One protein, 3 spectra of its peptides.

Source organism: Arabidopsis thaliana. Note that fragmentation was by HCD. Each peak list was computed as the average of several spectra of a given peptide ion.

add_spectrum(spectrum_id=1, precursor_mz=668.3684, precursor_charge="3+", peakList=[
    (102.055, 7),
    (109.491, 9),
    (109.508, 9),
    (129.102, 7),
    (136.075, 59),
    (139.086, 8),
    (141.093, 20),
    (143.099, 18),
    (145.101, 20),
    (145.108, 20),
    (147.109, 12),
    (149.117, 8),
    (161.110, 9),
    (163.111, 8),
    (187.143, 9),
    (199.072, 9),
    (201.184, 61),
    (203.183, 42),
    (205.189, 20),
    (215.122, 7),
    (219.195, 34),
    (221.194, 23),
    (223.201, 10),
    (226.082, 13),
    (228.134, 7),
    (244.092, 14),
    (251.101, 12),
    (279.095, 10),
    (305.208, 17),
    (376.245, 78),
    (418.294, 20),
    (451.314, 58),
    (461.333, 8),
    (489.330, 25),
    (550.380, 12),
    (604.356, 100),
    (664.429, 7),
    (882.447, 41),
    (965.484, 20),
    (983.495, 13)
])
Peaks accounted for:
ion	m/z
y1 +K[iTRAQ8plex]	451.314
y2 +V	550.380
y3 +N	664.429
b1 +[iTRAQ8plex]-A	376.245
b2 +L	489.330
b3 +D	604.356
b5 +YD	882.447
b6 +T	983.495
b6-H2O	965.484
a2	461.333
int(NE-H2O)	226.082
int(LN)	228.134
int(NE)	244.092
int(DY-CO)	251.101
int(DY)	279.095
imm(E)	102.055
imm(Y)	136.075
cleaved tag	305.208
Rank 1: [iTRAQ8plex]-ALDYDTLNENVK[iTRAQ8plex] 0.98

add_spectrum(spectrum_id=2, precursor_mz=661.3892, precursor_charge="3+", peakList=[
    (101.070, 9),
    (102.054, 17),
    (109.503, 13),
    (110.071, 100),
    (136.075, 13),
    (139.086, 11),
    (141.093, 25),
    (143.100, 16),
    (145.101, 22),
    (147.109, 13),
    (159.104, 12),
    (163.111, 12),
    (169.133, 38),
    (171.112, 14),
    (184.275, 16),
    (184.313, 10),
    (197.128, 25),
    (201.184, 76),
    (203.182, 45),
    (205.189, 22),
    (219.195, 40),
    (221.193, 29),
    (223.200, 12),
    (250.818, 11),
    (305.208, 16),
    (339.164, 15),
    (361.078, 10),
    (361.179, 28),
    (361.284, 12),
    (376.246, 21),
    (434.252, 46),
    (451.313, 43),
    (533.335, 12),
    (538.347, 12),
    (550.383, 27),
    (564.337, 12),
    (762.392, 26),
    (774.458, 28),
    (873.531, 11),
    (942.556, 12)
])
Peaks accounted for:
ion	m/z
y1 +K[iTRAQ8plex]	451.313
y2 +S	538.347
b1 +[iTRAQ8plex]-E	434.252
b4 +VQL	774.458
b5 +V	873.531
b6-H2O	942.556
imm(Q)	101.070
imm(E)	102.054
imm(H)	110.071
cleaved tag	305.208
Rank 1: [iTRAQ8plex]-EVQLVSFHTVSK[iTRAQ8plex] 0.99

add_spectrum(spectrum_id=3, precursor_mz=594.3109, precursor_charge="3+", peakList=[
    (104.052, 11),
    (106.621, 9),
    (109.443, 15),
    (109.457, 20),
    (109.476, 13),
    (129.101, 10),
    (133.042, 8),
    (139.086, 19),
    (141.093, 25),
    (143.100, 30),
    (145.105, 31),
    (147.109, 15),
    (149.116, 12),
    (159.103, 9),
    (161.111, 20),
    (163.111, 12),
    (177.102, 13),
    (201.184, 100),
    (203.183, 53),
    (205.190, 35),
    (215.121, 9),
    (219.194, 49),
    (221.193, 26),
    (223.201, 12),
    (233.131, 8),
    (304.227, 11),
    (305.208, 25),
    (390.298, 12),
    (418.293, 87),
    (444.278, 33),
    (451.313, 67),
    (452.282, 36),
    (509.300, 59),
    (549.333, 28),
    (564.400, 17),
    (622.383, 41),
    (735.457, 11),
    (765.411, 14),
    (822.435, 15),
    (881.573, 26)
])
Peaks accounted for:
ion	m/z
y1 +K[iTRAQ8plex]	451.313
b1 +[iTRAQ8plex]-L	418.293
b2 +M	549.333
b4 +TD	765.411
b5 +G	822.435
a1	390.298
a3	622.383
imm(M)	104.052
imm(C(cam))	133.042
cleaved tag	305.208
Rank 1: [iTRAQ8plex]-LMTDGFNSC[Carbamidomethyl]K[iTRAQ8plex] 0.99

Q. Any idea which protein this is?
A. Glutamate--glyoxylate aminotransferase 1 (GGAT1, Q9LR30).

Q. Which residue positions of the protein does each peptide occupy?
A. ALDYDTLNENVK (5-16), EVQLVSFHTVSK (280-291), LMTDGFNSCK (369-378).

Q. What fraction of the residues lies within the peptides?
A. The protein has 481 residues and they cover 34 of them (7%).